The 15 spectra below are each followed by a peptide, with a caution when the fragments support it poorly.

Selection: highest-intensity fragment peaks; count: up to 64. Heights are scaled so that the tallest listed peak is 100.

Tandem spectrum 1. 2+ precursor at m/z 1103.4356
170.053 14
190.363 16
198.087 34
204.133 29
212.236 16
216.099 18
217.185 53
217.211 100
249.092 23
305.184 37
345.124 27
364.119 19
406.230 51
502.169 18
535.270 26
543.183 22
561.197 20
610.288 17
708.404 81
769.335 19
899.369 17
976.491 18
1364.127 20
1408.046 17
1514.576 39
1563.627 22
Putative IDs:
  GGTM[+15.9949]TDLDEQEDESM[+15.9949]ETTGK - 90%
Cleavages seen: 7 of 19; Organism: Homo sapiens
Ions assigned:
170.053 14 ?
190.363 16 ?
198.087 34 b3-H2O
204.133 29 y2
212.236 16 ?
216.099 18 b3
217.185 53 ?
217.211 100 ?
249.092 23 ?
305.184 37 y3
345.124 27 b4-H2O
364.119 19 int(M[+15.9949]TD)
406.230 51 y4
502.169 18 ?
535.270 26 y5
543.183 22 ?
561.197 20 b6-H2O
610.288 17 ?
708.404 81 ?
769.335 19 y7
899.369 17 ?
976.491 18 ?
1364.127 20 ?
1408.046 17 ?
1514.576 39 y13
1563.627 22 ?

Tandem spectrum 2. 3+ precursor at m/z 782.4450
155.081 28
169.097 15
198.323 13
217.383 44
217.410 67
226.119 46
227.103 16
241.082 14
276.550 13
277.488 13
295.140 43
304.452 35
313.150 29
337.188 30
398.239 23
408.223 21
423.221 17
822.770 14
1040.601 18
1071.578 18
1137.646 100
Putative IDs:
  ALMC[+71.0371]VAVALSLIALLIGIC[+71.0371]GMK - 50%
Ions assigned:
155.081 28 ?
169.097 15 ?
198.323 13 ?
217.383 44 ?
217.410 67 ?
226.119 46 ?
227.103 16 ?
241.082 14 ?
276.550 13 ?
277.488 13 ?
295.140 43 ?
304.452 35 ?
313.150 29 ?
337.188 30 ?
398.239 23 ?
408.223 21 ?
423.221 17 ?
822.770 14 ?
1040.601 18 ?
1071.578 18 ?
1137.646 100 y21(2+)

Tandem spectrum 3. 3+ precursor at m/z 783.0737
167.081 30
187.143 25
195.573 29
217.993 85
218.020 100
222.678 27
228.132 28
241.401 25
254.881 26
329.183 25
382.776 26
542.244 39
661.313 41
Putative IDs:
  LNC[+71.0371]WLIQGSAWWC[+71.0371]GTIILK - 60%
Ions assigned:
167.081 30 ?
187.143 25 y3(2+)
195.573 29 ?
217.993 85 ?
218.020 100 ?
222.678 27 ?
228.132 28 b2
241.401 25 ?
254.881 26 ?
329.183 25 ?
382.776 26 ?
542.244 39 ?
661.313 41 ?

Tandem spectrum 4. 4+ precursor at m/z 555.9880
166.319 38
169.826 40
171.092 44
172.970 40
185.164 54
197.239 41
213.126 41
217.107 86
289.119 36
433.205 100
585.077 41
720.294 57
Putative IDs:
  FGDLEMM[+15.9949]SSQNSEESEKEK - 30%
  FGDLEM[+15.9949]MSSQNSEESEKEK - 30%
Positional isomers that this scan does not fully resolve.
Ions assigned, taking the likeliest candidate:
166.319 38 ?
169.826 40 ?
171.092 44 ?
172.970 40 ?
185.164 54 ?
197.239 41 ?
213.126 41 ?
217.107 86 ?
289.119 36 ?
433.205 100 b4
585.077 41 ?
720.294 57 ?

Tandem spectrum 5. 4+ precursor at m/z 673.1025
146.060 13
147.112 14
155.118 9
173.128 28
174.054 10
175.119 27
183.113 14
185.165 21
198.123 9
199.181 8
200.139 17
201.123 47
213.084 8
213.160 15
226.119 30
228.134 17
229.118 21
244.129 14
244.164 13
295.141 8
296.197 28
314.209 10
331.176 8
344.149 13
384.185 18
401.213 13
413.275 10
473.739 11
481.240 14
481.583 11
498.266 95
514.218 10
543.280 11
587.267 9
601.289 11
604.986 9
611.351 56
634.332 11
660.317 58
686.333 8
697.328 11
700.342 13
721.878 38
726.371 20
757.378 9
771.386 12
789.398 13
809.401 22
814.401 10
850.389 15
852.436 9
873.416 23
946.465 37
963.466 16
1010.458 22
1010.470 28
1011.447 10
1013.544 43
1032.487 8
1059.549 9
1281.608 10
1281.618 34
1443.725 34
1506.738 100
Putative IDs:
  LSLVLDKDEVAPQSAIHM[+15.9949]DLPPER - 99%
Cleavages seen: 14 of 23; Organism: Homo sapiens
Ions assigned:
146.060 13 ?
147.112 14 ?
155.118 9 ?
173.128 28 a2
174.054 10 ?
175.119 27 y1
183.113 14 b2-H2O
185.165 21 int(LV-CO)
198.123 9 int(PQ-CO)
199.181 8 ?
200.139 17 ?
201.123 47 b2
213.084 8 ?
213.160 15 int(LV)
226.119 30 int(PQ)
228.134 17 ?
229.118 21 int(LD)
244.129 14 int(DK)
244.164 13 ?
295.141 8 ?
296.197 28 b3-H2O
314.209 10 b3
331.176 8 ?
344.149 13 ?
384.185 18 y3-NH3
401.213 13 y3
413.275 10 b4
473.739 11 ?
481.240 14 y4-NH3
481.583 11 ?
498.266 95 y4
514.218 10 ?
543.280 11 ?
587.267 9 ?
601.289 11 ?
604.986 9 ?
611.351 56 y5
634.332 11 int(PQSAIH)
660.317 58 ?
686.333 8 ?
697.328 11 ?
700.342 13 ?
721.878 38 ?
726.371 20 y6
757.378 9 ?
771.386 12 ?
789.398 13 y14(2+)
809.401 22 ?
814.401 10 ?
850.389 15 ?
852.436 9 ?
873.416 23 y7
946.465 37 ?
963.466 16 ?
1010.458 22 ?
1010.470 28 y8
1011.447 10 ?
1013.544 43 b9
1032.487 8 ?
1059.549 9 y9-CH4SO
1281.608 10 ?
1281.618 34 y11
1443.725 34 ?
1506.738 100 y13

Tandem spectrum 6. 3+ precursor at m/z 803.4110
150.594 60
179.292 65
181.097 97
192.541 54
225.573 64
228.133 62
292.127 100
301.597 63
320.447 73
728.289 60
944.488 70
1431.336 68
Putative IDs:
  GGLHPRGTPPTAQEPPGGSRPEGR - 60%
Ions assigned:
150.594 60 ?
179.292 65 ?
181.097 97 y3(2+)
192.541 54 ?
225.573 64 ?
228.133 62 b3
292.127 100 ?
301.597 63 ?
320.447 73 ?
728.289 60 ?
944.488 70 ?
1431.336 68 ?

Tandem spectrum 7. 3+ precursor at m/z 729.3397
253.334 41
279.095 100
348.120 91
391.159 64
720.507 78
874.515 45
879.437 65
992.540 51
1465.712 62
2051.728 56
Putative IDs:
  MDKDSQGLLDSSLM[+15.9949]ASGTASR - 45%
  M[+15.9949]DKDSQGLLDSSLMASGTASR - 15%
Positional isomers that this scan does not fully resolve.
Ions assigned, taking the likeliest candidate: nothing assigned

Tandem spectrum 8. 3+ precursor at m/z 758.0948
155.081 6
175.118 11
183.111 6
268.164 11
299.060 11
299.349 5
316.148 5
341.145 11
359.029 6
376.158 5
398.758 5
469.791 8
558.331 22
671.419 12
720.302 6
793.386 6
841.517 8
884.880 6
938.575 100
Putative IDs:
  AAPENPGGVLSVELPGLLAQLAR - 90%
Cleavages seen: 6 of 22; Organism: Homo sapiens
Ions assigned:
155.081 6 int(PG)
175.118 11 y1
183.111 6 ?
268.164 11 int(LPG)
299.060 11 ?
299.349 5 ?
316.148 5 int(SVE)
341.145 11 int(PEN)
359.029 6 ?
376.158 5 ?
398.758 5 ?
469.791 8 y9(2+)
558.331 22 y5
671.419 12 y6
720.302 6 ?
793.386 6 b9
841.517 8 y8
884.880 6 ?
938.575 100 y9

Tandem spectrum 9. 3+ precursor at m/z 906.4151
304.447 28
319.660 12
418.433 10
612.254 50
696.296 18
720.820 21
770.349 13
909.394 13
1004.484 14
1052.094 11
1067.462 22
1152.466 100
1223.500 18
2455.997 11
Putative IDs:
  [-17.0265]-QYSHHSSVQDAVSQLDSELM[+15.9949]DITK - 60%
Ions assigned:
304.447 28 ?
319.660 12 ?
418.433 10 ?
612.254 50 b11(2+)
696.296 18 b13-H2O(2+)
720.820 21 ?
770.349 13 ?
909.394 13 b8
1004.484 14 ?
1052.094 11 ?
1067.462 22 ?
1152.466 100 b10
1223.500 18 b11
2455.997 11 ?

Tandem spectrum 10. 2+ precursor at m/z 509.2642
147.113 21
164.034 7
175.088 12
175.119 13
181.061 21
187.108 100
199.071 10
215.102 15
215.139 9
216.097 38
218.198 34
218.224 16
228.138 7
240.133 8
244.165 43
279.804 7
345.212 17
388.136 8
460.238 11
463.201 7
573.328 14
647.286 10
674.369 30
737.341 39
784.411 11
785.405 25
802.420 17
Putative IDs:
  SQQTLDTPK - 99%
Cleavages seen: 7 of 8; Organism: Homo sapiens
Ions assigned:
147.113 21 y1
164.034 7 ?
175.088 12 ?
175.119 13 ?
181.061 21 ?
187.108 100 ?
199.071 10 b2-NH3
215.102 15 ?
215.139 9 int(TL)
216.097 38 b2
218.198 34 ?
218.224 16 ?
228.138 7 ?
240.133 8 ?
244.165 43 y2
279.804 7 ?
345.212 17 y3
388.136 8 ?
460.238 11 y4
463.201 7 ?
573.328 14 y5
647.286 10 ?
674.369 30 y6
737.341 39 ?
784.411 11 y7-H2O
785.405 25 y7-NH3
802.420 17 ?

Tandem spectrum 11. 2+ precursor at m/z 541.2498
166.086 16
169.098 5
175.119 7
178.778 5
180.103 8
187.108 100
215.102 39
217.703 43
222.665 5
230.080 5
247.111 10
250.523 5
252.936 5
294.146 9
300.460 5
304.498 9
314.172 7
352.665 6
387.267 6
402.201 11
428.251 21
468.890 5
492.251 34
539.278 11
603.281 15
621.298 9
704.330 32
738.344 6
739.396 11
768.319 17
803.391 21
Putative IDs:
  DVVM[+15.9949]EPTM[+15.9949]K - 99%
Cleavages seen: 5 of 8; Organism: Homo sapiens
Ions assigned:
166.086 16 ?
169.098 5 ?
175.119 7 ?
178.778 5 ?
180.103 8 ?
187.108 100 a2
215.102 39 b2
217.703 43 ?
222.665 5 ?
230.080 5 ?
247.111 10 int(VM[+15.9949])
250.523 5 ?
252.936 5 ?
294.146 9 y2
300.460 5 ?
304.498 9 ?
314.172 7 b3
352.665 6 ?
387.267 6 ?
402.201 11 ?
428.251 21 y4-CH4SO
468.890 5 ?
492.251 34 y4
539.278 11 ?
603.281 15 y5-H2O
621.298 9 y5
704.330 32 y6-CH4SO
738.344 6 ?
739.396 11 ?
768.319 17 y6
803.391 21 ?

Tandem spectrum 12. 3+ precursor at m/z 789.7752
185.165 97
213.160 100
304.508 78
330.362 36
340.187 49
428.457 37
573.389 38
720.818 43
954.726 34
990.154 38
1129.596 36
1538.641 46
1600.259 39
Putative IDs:
  VLKHFC[+71.0371]SITSLFKIGSSSITK - 60%
Ions assigned:
185.165 97 a2
213.160 100 b2
304.508 78 ?
330.362 36 ?
340.187 49 y7(2+)
428.457 37 ?
573.389 38 ?
720.818 43 ?
954.726 34 ?
990.154 38 ?
1129.596 36 ?
1538.641 46 ?
1600.259 39 ?

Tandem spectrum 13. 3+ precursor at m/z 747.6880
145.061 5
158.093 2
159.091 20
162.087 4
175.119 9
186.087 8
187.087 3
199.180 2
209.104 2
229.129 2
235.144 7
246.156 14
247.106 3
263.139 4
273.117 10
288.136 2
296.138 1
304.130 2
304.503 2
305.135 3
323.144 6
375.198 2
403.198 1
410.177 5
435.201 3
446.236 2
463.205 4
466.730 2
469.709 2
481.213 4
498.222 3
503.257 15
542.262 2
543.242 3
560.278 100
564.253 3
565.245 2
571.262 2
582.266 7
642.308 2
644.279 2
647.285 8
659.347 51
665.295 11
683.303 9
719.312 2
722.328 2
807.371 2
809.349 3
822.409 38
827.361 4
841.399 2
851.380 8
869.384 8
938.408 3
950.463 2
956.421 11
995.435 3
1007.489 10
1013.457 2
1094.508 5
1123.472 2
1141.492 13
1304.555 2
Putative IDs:
  GQPAHC[+71.0371]VC[+71.0371]GQGGHLMLPGHSL - 90%
Organism: Homo sapiens
Ions assigned:
145.061 5 ?
158.093 2 a2
159.091 20 ?
162.087 4 ?
175.119 9 ?
186.087 8 b2
187.087 3 ?
199.180 2 ?
209.104 2 ?
229.129 2 ?
235.144 7 ?
246.156 14 ?
247.106 3 ?
263.139 4 ?
273.117 10 ?
288.136 2 ?
296.138 1 ?
304.130 2 ?
304.503 2 ?
305.135 3 ?
323.144 6 ?
375.198 2 ?
403.198 1 ?
410.177 5 ?
435.201 3 ?
446.236 2 ?
463.205 4 ?
466.730 2 ?
469.709 2 b8(2+)
481.213 4 ?
498.222 3 b9(2+)
503.257 15 ?
542.262 2 ?
543.242 3 ?
560.278 100 ?
564.253 3 ?
565.245 2 ?
571.262 2 ?
582.266 7 ?
642.308 2 ?
644.279 2 ?
647.285 8 b6-H2O
659.347 51 ?
665.295 11 b6
683.303 9 ?
719.312 2 ?
722.328 2 ?
807.371 2 ?
809.349 3 ?
822.409 38 ?
827.361 4 ?
841.399 2 ?
851.380 8 ?
869.384 8 ?
938.408 3 b8
950.463 2 ?
956.421 11 ?
995.435 3 b9
1007.489 10 ?
1013.457 2 ?
1094.508 5 ?
1123.472 2 b10
1141.492 13 ?
1304.555 2 ?

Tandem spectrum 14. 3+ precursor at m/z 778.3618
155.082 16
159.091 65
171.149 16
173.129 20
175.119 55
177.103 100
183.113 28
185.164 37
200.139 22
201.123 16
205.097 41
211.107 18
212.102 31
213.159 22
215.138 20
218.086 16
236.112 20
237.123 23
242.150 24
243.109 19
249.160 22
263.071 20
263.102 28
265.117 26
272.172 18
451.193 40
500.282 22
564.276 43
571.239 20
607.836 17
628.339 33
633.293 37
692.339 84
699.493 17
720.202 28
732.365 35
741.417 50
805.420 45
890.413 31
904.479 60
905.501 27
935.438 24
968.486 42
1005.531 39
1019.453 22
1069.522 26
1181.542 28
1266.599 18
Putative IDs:
  GFFDPNTEENLTYLQLM[+15.9949]ER - 90%
Cleavages seen: 8 of 18; Organism: Homo sapiens
Ions assigned:
155.082 16 ?
159.091 65 ?
171.149 16 ?
173.129 20 ?
175.119 55 y1
177.103 100 a2
183.113 28 ?
185.164 37 ?
200.139 22 ?
201.123 16 ?
205.097 41 b2
211.107 18 ?
212.102 31 ?
213.159 22 ?
215.138 20 ?
218.086 16 ?
236.112 20 ?
237.123 23 ?
242.150 24 ?
243.109 19 ?
249.160 22 ?
263.071 20 ?
263.102 28 ?
265.117 26 ?
272.172 18 ?
451.193 40 y3
500.282 22 y4-CH4SO
564.276 43 y4
571.239 20 ?
607.836 17 ?
628.339 33 y5-CH4SO
633.293 37 ?
692.339 84 y5
699.493 17 ?
720.202 28 ?
732.365 35 ?
741.417 50 ?
805.420 45 y6
890.413 31 ?
904.479 60 ?
905.501 27 ?
935.438 24 ?
968.486 42 y7
1005.531 39 y8-CH4SO
1019.453 22 ?
1069.522 26 y8
1181.542 28 ?
1266.599 18 ?

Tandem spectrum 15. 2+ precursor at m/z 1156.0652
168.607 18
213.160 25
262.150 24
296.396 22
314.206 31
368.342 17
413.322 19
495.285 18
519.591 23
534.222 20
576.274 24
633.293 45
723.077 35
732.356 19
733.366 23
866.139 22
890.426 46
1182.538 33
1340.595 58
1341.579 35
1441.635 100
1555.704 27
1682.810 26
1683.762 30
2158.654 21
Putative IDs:
  TLM[+15.9949]VDGESATIILLDM[+15.9949]WENK - 60%
Ions assigned:
168.607 18 ?
213.160 25 ?
262.150 24 ?
296.396 22 ?
314.206 31 ?
368.342 17 ?
413.322 19 ?
495.285 18 ?
519.591 23 ?
534.222 20 ?
576.274 24 b5
633.293 45 b6
723.077 35 ?
732.356 19 ?
733.366 23 ?
866.139 22 ?
890.426 46 ?
1182.538 33 ?
1340.595 58 ?
1341.579 35 ?
1441.635 100 ?
1555.704 27 ?
1682.810 26 ?
1683.762 30 ?
2158.654 21 ?

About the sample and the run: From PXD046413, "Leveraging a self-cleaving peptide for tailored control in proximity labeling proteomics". The sample derives from Homo sapiens. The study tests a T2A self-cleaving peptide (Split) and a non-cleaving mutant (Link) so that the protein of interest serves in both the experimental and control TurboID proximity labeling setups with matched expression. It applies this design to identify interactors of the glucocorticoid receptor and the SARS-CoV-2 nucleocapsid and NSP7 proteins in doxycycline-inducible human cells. Proteolytic enzyme: trypsin. What were the spectra measured on? Q Exactive HF. Charge deconvolution was applied to those fragments whose charge was readable.